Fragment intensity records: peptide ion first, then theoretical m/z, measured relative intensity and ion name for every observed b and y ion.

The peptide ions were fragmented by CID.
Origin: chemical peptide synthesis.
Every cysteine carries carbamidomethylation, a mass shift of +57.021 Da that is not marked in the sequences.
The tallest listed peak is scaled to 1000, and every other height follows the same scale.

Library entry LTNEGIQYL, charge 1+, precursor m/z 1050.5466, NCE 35
423.224,124 [y3]  458.225,52 [b4]  515.246,82 [b5]  536.308,31 [y4]  593.329,247 [y5]  628.330,351 [b6]  722.372,217 [y6]  756.389,505 [b7]
836.415,268 [y7]  919.452,1000 [b8]  937.463,21 [y8]

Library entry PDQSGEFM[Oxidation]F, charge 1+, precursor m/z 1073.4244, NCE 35
313.122,51 [y2]  341.146,172 [b3]  428.178,111 [b4]  460.190,151 [y3]  485.199,61 [b5]  589.233,10 [y4]  614.242,798 [b6]  646.254,131 [y5]
733.286,565 [y6]  761.310,1000 [b7]  861.345,313 [y7]  908.345,849 [b8]  976.372,71 [y8]

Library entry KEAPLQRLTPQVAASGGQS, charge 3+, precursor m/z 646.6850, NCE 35
329.182,38 [b3]  348.151,25 [y4]  435.183,89 [y5]  468.785,63 [b8^2]  506.221,101 [y6]  519.309,570 [b9^2]  539.319,25 [b5]  567.835,38 [b10^2]
577.258,114 [y7]  631.864,190 [b11^2]  636.339,25 [y13^2]  667.377,38 [b6]  676.326,38 [y8]  681.399,456 [b12^2]  700.368,13 [y14^2]  716.917,595 [b13^2]
752.436,1000 [b14^2]  795.952,785 [b15^2]  804.385,25 [y9]  805.436,38 [y16^2]  824.462,418 [b16^2]  840.955,38 [y17^2]  852.973,570 [b17^2]  901.437,139 [y10]
905.476,89 [y18^2]  917.003,582 [b18^2]  1002.485,25 [y11]

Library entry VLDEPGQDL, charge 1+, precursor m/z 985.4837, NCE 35
529.262,1000 [y5]  611.304,10 [b6]  658.304,60 [y6]  739.362,150 [b7]  773.331,40 [y7]  854.389,190 [b8]

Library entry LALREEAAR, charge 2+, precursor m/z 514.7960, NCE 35
175.119,400 [y1]  185.128,140 [b2]  227.660,220 [b4^2]  246.156,40 [y2]  317.193,640 [y3]  366.193,80 [y6^2]  392.222,20 [b7^2]  422.735,140 [y7^2]
427.740,80 [b8^2]  446.236,460 [y4]  454.314,260 [b4]  458.254,140 [y8^2]  575.278,500 [y5]  583.356,260 [b5]  712.399,740 [b6]  783.436,280 [b7]
854.473,1000 [b8]

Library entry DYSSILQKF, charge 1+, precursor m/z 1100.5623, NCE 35
366.130,91 [b3]  422.240,242 [y3]  453.162,51 [b4]  535.324,778 [y4]  566.246,394 [b5]  648.408,202 [y5]  679.330,707 [b6]  735.440,252 [y6]
807.388,636 [b7]  822.472,333 [y7]  935.483,394 [b8]  985.535,1000 [y8]

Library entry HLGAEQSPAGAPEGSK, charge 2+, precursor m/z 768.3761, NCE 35
234.145,10 [y2]  251.150,220 [b2]  291.166,80 [y3]  308.172,20 [b3]  379.209,50 [b4]  420.209,20 [y4]  508.251,120 [b5]  510.249,10 [b11^2]
517.262,550 [y5]  588.299,60 [y6]  623.297,50 [b13^2]  636.310,210 [b6]  645.320,130 [y7]  695.323,30 [b15^2]  699.847,130 [y15^2]  716.357,30 [y8]
723.342,220 [b7]  813.410,530 [y9]  891.432,160 [b9]  900.442,320 [y10]  948.453,110 [b10]  1019.490,620 [b11]  1028.501,160 [y11]  1116.543,20 [b12]
1157.543,140 [y12]  1228.580,60 [y13]  1245.586,90 [b13]  1285.602,1000 [y14]  1302.607,30 [b14]  1389.639,30 [b15]  1398.686,90 [y15]